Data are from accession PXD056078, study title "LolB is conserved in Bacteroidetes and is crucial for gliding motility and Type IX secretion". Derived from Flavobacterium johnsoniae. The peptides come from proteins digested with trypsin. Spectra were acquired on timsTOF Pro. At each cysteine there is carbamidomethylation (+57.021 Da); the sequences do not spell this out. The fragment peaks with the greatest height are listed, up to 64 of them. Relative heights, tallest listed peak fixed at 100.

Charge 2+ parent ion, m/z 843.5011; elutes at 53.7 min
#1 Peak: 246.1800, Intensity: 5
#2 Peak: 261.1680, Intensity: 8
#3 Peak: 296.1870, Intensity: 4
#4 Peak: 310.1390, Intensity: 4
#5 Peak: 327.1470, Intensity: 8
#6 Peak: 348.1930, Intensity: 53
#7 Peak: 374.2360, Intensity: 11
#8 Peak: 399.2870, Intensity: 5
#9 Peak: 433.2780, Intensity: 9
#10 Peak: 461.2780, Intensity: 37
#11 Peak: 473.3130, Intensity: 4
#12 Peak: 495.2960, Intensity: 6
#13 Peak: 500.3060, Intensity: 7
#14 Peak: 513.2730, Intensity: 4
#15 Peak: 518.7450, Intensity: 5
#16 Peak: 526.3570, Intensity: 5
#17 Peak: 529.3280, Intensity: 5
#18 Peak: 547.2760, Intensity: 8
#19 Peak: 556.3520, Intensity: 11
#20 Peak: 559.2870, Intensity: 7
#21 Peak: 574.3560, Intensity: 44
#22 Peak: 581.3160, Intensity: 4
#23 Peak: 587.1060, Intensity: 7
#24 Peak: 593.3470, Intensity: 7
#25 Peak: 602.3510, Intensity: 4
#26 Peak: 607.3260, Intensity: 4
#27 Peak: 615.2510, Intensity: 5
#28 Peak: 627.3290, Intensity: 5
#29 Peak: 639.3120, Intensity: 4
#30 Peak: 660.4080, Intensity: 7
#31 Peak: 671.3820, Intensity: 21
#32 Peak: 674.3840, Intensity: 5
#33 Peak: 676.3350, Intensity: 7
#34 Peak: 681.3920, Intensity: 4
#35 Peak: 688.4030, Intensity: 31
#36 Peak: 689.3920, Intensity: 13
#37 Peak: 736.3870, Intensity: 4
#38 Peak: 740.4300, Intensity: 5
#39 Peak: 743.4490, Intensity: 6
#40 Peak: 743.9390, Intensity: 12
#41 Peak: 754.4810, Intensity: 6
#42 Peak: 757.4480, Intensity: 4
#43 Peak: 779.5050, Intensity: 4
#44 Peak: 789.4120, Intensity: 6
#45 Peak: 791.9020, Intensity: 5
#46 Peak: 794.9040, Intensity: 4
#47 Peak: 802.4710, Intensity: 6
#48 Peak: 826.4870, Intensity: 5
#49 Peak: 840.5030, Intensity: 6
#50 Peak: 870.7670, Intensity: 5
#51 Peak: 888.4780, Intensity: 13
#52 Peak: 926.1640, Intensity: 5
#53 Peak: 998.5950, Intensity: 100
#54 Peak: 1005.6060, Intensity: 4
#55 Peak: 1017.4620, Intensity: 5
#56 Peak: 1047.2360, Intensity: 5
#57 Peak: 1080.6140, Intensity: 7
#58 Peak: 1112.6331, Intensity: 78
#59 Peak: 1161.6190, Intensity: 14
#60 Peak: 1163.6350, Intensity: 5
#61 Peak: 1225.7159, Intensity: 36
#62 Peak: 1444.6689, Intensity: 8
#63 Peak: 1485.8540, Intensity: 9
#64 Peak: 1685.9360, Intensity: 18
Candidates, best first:
#1 TVFILNPVLSEVQVK	secure, 99%
Modified residues: none | Molecular formula: C79H132N18O22 | Matched intensity: 62% | From protein: Small ribosomal subunit protein bS6 (rpsF, A5FE77) | Residues: 6-20 | Observed mass: 1684.988 Da
Annotated peaks: 998.5950 [y(9)] | 1112.6331 [y(10)] | 348.1930 [b(3)] | 574.3560 [b(5)] | 461.2780 [b(4)] | 1225.7159 [y(11)] | 688.4030 [b(6)] | 671.3820 [b(6)-NH3] | 689.3920 [y(6)] | 556.3520 [b(5)-H2O] | 374.2360 [y(3)] | 1485.8540 [y(13)] | 660.4080 [a(6)] | 743.4490 [y(13)(2+)] | 802.4710 [y(7)] | 246.1800 [y(2)] | 473.3130 [y(4)] | 602.3510 [y(5)]